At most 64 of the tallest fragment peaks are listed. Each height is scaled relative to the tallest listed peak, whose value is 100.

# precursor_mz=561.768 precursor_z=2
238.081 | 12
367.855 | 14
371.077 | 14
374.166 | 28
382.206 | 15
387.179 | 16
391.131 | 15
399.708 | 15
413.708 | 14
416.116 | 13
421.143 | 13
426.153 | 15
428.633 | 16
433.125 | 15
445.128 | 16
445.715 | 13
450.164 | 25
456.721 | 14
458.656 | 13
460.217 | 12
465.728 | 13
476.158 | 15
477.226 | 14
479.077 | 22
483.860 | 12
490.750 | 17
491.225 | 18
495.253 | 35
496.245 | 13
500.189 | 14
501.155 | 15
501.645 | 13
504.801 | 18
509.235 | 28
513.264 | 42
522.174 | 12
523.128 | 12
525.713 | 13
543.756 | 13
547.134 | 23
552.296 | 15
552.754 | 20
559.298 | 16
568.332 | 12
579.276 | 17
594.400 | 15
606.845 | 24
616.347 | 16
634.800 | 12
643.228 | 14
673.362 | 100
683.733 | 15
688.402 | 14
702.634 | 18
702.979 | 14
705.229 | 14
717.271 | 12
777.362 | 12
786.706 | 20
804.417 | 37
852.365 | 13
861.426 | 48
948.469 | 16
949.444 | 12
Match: SSSGMGGRTPVS
Assignment confidence: firm, 99%
Modified residues: none; Chemical formula: C43H75N15O18S; Theoretical neutral mass: 1121.5135 Da; Matched intensity: 26%; Cleavages seen: 6 of 11; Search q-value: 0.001; Precursor neutral mass: 1121.521 Da
Peak annotations: b5 = 450.164, y10-H2O++ = 465.728, b11++ = 509.235, precursor-H2O++ = 552.754, y6 = 616.347, y7 = 673.362, y8 = 804.417, y9 = 861.426, y10 = 948.469

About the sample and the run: The sample originates from Mus musculus. Conditions of this sample: material: liver; extract: endogenous peptide extract. Note that the peptides were measured with no protease digestion. Instrument of acquisition: timsTOF HT.